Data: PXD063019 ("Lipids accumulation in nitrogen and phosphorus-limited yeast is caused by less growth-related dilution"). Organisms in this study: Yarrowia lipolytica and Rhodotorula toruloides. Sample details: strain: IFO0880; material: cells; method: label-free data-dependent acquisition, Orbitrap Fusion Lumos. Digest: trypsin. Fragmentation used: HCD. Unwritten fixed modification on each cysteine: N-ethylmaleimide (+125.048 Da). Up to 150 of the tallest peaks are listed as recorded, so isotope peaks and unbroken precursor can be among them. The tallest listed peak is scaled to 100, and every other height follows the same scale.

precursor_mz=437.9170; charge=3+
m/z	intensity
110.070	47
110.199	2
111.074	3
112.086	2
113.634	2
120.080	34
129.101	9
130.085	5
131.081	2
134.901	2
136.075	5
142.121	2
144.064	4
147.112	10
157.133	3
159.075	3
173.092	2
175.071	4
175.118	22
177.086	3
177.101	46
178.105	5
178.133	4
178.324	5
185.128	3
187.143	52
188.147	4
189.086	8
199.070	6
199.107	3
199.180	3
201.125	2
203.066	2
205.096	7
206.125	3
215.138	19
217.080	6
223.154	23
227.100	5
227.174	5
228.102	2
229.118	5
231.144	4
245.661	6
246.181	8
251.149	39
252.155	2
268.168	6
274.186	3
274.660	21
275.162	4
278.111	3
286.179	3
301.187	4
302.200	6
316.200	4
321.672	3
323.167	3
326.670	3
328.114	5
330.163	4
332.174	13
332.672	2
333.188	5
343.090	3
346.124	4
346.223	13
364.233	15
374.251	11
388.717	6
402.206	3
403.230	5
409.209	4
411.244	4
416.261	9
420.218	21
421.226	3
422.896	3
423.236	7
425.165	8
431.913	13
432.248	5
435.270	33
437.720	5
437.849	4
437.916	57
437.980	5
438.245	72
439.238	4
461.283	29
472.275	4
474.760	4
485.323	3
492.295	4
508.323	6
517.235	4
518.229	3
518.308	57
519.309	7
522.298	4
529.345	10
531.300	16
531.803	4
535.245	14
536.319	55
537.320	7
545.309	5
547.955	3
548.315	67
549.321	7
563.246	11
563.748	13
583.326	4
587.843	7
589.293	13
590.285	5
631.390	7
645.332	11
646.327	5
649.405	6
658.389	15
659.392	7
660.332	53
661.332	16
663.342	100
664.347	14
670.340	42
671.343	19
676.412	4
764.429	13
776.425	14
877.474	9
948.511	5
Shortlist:
* HLLATLDSSARK (99%)
Molecular formula: C56H98N18O18
Matched intensity: 58%
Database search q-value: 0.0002
Neutral mass: 1310.729 Da
Residues the ladder does not order: A10-R11
Marked peaks: 110.070 (imm. H), 111.074 (imm. H iso1), 112.086 (imm. R-NH3), 129.101 (y_1-H2O), 130.085 (y_1-NH3), 131.081 (SA-CO internal), 147.112 (y_1), 157.133 (LA-CO internal), 159.075 (SA internal), 173.092 (AT internal), 175.071 (SS internal), 185.128 (LA internal), 187.143 (TL-CO internal), 188.147 (TL-CO internal iso1), 199.180 (LL-CO internal), 201.125 (LD-CO internal), 203.066 (DS internal), 215.138 (TL internal), 223.154 (a_2), 227.174 (LL internal), 229.118 (LD internal), 231.144 (y_4^2), 251.149 (b_2), 252.155 (b_2 iso1), 274.660 (y_5^2), 275.162 (y_5^2 iso1), 316.200 (b_6-H2O^2), 323.167 (y_6-H2O^2), 332.174 (y_6^2), 332.672 (y_6^2 iso1), 346.223 (b_3-H2O), 364.233 (b_3), 374.251 (y_3), 388.717 (y_7^2), 402.206 (SSAR internal), 431.913 (prec-H2O^3), 432.248 (prec-H2O^3 iso1), 435.270 (b_4), 437.916 (prec^3), 461.283 (y_4), 474.760 (y_9^2), 508.323 (a_5), 518.308 (b_5-H2O), 519.309 (b_5-H2O iso1), 522.298 (y_10-H2O^2), 531.300 (y_10^2), 531.803 (y_10^2 iso1), 536.319 (b_5), 537.320 (b_5 iso1), 548.315 (y_5), 549.321 (y_5 iso1), 583.326 (b_11^2), 587.843 (y_11^2), 631.390 (b_6-H2O), 645.332 (y_6-H2O), 649.405 (b_6), 663.342 (y_6), 664.347 (y_6 iso1), 764.429 (b_7), 776.425 (y_7), 877.474 (y_8), 948.511 (y_9)